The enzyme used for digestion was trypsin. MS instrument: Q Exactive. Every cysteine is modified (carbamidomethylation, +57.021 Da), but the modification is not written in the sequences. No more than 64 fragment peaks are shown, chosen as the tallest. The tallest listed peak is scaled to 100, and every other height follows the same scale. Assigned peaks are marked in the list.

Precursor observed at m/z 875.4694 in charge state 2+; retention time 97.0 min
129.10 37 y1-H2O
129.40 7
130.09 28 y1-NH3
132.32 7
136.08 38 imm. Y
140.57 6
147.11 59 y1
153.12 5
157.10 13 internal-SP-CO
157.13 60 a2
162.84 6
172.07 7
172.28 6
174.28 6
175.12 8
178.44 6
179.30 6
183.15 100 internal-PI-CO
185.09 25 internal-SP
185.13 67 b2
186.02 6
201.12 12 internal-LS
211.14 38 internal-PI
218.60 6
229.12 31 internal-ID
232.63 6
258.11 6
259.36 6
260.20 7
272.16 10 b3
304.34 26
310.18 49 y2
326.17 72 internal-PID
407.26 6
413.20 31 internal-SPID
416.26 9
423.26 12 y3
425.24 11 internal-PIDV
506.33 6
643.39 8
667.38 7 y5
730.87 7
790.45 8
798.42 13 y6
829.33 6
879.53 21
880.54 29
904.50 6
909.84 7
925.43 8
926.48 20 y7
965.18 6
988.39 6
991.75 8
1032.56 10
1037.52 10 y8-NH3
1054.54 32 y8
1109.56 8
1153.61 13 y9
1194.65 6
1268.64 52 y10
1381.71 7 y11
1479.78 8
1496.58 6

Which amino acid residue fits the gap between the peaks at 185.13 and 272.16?
That is a gap of 87.03, so it matches serine (S) (residue mass 87.03).

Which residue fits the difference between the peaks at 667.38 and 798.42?
That is a gap of 131.04, so it matches methionine (M) (residue mass 131.04).

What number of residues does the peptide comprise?
Length: 15 residues.

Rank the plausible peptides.
ALSPIDVQQMMLLYK
Estimated probability: 0.99
Next best: nothing close

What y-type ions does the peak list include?
y1, y2, y3, y5, y6, y7, y8, y9, y10 and y11.

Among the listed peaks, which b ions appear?
b2 and b3.